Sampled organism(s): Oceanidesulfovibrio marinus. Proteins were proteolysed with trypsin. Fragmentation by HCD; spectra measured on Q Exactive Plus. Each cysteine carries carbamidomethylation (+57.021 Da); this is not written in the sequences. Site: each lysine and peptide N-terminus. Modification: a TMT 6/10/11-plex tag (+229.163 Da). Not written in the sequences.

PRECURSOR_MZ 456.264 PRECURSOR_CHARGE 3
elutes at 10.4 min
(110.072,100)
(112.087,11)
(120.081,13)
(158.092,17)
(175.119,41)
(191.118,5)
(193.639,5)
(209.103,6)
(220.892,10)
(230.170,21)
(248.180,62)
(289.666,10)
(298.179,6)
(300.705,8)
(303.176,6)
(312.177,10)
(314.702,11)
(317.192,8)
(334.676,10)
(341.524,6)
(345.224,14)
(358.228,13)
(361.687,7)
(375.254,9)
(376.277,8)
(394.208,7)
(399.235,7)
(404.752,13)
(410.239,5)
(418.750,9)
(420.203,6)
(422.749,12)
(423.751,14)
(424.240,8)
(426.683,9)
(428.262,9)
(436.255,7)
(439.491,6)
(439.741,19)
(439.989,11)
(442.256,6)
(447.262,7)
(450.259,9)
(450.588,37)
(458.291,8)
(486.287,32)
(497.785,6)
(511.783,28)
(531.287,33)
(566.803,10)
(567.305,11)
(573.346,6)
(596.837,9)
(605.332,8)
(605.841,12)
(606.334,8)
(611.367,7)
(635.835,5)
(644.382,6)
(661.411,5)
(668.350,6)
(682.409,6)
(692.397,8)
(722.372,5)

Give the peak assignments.
110.072 = H immonium, 112.087 = R-17 immonium, 158.092 = y1-17, 175.119 = y1, 193.639 = b1^2, 209.103 = int(AH), 230.170 = whole tag, 314.702 = b3^2, 334.676 = y6^2, 345.224 = y3, 410.239 = b5-17^2, 418.750 = b5^2, 447.262 = b6^2, 450.259 = prec-18^3, 450.588 = prec-17^3, 511.783 = b7^2, 531.287 = y5, 596.837 = b9^2, 611.367 = b3-17, 668.350 = y6, 682.409 = b4-17

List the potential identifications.
RIEAHGELGR
Confidence in the match: 99%

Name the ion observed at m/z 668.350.
m/z 668.350, ion y6, the last 6 residues (HGELGR), charge 1+.

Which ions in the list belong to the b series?
b1, b3, b5, b6, b7 and b9.

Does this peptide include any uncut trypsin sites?
1 skipped, after R1.

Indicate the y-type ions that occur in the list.
y1, y3, y5 and y6.